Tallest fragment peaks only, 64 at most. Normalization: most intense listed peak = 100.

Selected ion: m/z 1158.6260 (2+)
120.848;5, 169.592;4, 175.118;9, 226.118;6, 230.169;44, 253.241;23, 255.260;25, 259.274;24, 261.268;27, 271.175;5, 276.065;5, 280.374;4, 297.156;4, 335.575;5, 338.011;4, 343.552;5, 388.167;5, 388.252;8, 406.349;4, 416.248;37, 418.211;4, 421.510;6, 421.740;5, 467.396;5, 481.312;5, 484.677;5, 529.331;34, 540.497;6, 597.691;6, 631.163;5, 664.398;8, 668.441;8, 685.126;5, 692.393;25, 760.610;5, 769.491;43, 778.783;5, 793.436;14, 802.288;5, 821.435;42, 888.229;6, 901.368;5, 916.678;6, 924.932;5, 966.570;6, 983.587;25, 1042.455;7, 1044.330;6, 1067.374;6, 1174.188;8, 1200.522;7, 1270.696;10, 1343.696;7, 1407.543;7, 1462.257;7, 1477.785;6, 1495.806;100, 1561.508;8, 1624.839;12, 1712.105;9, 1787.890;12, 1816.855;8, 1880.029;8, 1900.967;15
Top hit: [+229.1629]-WLYEPQATDVDTLGPLIR
Probability: 99%
PTMs: a TMT 6/10/11-plex tag on the N-terminus
Theoretical neutral mass: 2315.2364 Da
Precursor error: +0.4 ppm
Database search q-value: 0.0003
Protein's organism: Mytilus galloprovincialis
Observed mass: 2315.237 Da
Order not shown by the fragments: P5-Q6, A7-D9, V10-D11, L13-I17
Peak annotations:
  175.118 y1
  226.118 internal PQ
  230.169 whole tag
  271.175 y2-NH3
  297.156 internal PQA
  388.252 a1
  416.248 b1
  481.312 y4-NH3
  529.331 b2
  664.398 a3
  668.441 y6
  692.393 b3
  769.491 y7
  793.436 a4
  821.435 b4
  983.587 y9
  1270.696 y12
  1477.785 y14-H2O
  1495.806 y14
  1624.839 y15

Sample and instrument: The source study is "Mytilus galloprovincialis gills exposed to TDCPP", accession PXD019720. Species sampled: Mytilus galloprovincialis. The protease here was trypsin. Instrument used: LTQ Orbitrap Elite.